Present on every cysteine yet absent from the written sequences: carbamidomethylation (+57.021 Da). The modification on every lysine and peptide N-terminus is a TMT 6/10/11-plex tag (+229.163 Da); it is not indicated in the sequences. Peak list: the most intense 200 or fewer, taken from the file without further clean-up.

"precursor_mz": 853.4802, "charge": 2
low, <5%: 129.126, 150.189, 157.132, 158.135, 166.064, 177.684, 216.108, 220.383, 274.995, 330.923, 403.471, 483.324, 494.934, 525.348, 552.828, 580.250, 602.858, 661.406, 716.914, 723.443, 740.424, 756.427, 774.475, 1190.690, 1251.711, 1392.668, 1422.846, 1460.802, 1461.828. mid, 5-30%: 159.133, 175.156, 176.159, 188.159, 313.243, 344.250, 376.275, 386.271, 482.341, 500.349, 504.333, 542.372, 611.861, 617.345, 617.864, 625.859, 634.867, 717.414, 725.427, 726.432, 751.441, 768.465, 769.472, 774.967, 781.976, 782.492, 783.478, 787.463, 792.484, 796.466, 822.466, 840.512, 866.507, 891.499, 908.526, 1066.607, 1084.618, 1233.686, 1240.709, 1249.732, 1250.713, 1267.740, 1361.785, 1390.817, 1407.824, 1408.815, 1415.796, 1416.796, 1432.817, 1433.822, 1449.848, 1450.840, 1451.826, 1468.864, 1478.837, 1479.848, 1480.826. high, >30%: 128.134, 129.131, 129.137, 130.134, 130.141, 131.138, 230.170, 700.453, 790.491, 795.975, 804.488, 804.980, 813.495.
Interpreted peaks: 376.275: y1, 504.333: y2, 700.453: y4, 386.271: b1, 542.372: b2, 768.465: b4, 769.472: y5-H3PO4, 840.512: y6-H3PO4, 1066.607: y8-H3PO4, 611.861: y9-H3PO4(2+), 525.348: b2-NH3, 751.441: b4-NH3, 908.526: b6-H3PO4, 552.828: b8-H3PO4(2+), 804.488: precursor-H3PO4(2+), 230.170: whole tag, 128.134: reporter, 129.126: reporter, 129.131: reporter, 129.137: reporter, 130.134: reporter, 130.141: reporter, 131.138: reporter
Rank 1: RRPEAS(ph)PVQK
Estimated confidence: 99%
Alternative assignments: none found
Modified residues: phosphorylation on S6
Monoisotopic mass: 1704.9442 Da
Mass error: +1.0 ppm
Share of listed intensity explained: 48%
Bond coverage: 6 of 9
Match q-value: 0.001
Species: Homo sapiens

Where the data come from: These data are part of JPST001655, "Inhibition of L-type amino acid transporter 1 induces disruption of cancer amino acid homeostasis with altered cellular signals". organism=Homo sapiens. Experimental condition: material: biliary tract cancer cells; strain: KKU-213; time: 30 min; extract: Fe(III)-IMAC phosphopeptide enrichment. enzyme=trypsin. Source instrument: Q Exactive.